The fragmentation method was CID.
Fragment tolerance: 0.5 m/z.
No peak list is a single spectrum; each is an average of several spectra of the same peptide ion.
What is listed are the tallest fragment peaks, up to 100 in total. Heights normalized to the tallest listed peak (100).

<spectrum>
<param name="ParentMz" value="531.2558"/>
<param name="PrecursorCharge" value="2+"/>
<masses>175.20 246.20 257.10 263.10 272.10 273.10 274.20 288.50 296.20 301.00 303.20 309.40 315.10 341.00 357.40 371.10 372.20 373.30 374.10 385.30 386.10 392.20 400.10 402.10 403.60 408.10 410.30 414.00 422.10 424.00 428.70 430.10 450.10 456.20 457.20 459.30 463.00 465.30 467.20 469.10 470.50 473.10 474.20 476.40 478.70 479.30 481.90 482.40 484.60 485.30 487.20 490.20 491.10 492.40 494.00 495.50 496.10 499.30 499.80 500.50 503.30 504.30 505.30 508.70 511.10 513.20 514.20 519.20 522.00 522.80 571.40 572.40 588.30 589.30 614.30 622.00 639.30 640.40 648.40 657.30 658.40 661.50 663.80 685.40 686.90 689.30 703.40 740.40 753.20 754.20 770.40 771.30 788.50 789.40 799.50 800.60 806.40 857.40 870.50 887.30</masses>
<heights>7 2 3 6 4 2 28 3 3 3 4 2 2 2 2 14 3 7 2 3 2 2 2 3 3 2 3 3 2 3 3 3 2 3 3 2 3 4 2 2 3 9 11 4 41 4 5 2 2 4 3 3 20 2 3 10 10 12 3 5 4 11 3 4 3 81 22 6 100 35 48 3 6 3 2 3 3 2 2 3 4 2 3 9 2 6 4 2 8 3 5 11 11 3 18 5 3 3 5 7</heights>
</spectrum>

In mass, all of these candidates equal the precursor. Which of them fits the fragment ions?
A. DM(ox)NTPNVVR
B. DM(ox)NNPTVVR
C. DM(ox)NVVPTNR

B = DM(ox)NNPTVVR.

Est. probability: 99%
Matched peaks:
y1 +R	175.20
y2 +V	274.20
y3 +V	373.30
y5 +PT	571.40
y6 +N	685.40
y7 +N	799.50
b2 +DM(ox)	263.10
b4 +NN	491.10
b5 +P	588.30
b6 +T	689.30
b7 +V	788.50
b4-H2O	473.10
b7-H2O	770.40
b7-NH3	771.30
b4-NH3 or y4	474.20
prec-H2O^2	522.00
y3 13C	374.10
y5 13C	572.40
b7 13C	789.40
y7 13C	800.60